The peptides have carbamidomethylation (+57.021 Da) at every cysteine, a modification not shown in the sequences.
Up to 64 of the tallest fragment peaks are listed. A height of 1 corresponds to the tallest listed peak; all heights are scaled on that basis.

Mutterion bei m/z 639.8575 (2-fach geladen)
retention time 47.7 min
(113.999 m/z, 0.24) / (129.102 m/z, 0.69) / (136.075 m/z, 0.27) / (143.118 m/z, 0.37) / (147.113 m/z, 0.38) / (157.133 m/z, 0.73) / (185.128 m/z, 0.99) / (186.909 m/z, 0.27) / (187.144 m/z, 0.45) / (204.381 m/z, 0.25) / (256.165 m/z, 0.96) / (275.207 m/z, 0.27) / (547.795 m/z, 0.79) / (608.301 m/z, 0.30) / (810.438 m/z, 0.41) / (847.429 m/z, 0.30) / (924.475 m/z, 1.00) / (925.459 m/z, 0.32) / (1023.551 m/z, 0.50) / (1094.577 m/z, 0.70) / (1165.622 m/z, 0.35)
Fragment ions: 129.102 y1-H2O; 147.113 y1; 157.133 a2; 185.128 b2; 256.165 b3; 275.207 y2; 547.795 y10++; 810.438 y7; 924.475 y8; 1023.551 y9; 1094.577 y10; 1165.622 y11
ID: IAAVNSFSVDKK
Estimated probability: 99%
Modified residues: none | Formula: C57H95N15O18 | Monoisotopic mass: 1277.6980 Da | Precursor mass error: +2.0 ppm | Bonds covered: 7 of 11 | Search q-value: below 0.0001 | Source protein: YjlD (BATR1942_03810, A0ABM5LV40)

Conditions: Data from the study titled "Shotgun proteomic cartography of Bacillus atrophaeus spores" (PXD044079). The sample is from Bacillus atrophaeus ATCC 9372. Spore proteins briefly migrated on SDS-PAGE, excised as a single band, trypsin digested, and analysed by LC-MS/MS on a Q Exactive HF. Experimental condition: strain: ATCC 9372; material: spores; extract: SDS-PAGE single band, trypsin digest. The proteins were cleaved with trypsin. Spectra from Q Exactive HF.